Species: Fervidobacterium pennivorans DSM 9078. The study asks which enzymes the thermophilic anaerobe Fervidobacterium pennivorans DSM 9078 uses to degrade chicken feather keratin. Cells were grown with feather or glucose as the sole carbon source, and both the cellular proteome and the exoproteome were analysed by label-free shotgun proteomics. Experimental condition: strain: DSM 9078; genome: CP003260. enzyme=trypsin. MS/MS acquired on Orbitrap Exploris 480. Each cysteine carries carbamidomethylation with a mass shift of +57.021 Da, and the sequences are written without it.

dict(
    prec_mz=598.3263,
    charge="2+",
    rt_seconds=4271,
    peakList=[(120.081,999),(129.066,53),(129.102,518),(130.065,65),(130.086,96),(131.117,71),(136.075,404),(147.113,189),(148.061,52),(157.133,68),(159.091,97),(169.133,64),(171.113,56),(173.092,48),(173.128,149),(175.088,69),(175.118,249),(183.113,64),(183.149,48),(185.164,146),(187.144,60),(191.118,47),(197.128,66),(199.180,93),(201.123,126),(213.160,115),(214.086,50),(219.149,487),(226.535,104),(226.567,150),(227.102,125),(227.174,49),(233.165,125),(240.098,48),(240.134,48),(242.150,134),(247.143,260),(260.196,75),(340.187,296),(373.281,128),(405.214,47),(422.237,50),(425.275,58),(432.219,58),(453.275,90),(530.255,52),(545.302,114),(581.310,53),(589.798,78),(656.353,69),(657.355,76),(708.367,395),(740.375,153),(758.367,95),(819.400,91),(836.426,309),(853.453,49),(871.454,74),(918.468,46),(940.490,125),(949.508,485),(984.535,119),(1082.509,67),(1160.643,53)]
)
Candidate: FVLQYLQER
Reliability: confident
Matched intensity: 48%
Backbone bonds with an ion: 6 of 8
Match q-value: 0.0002
From protein: Deacetylase, histone deacetylase/acetoin utilization protein (Ferpe_0993, H9UC59)
Residues: 42-50
Measured neutral mass: 1194.638 Da
Residues whose order the peaks leave open: F1-V2, Q7-E8
Explained peaks: 120.081 is F immonium, 219.149 is a2, 949.508 is y7, 136.075 is Y immonium, 708.367 is y5, 836.426 is y6, 247.143 is b2, 175.118 is y1, 185.164 is internal VL-28, 242.150 is internal LQ, 213.160 is internal VL, 545.302 is y4, 819.400 is y6-17, 432.219 is y3, 405.214 is internal LQY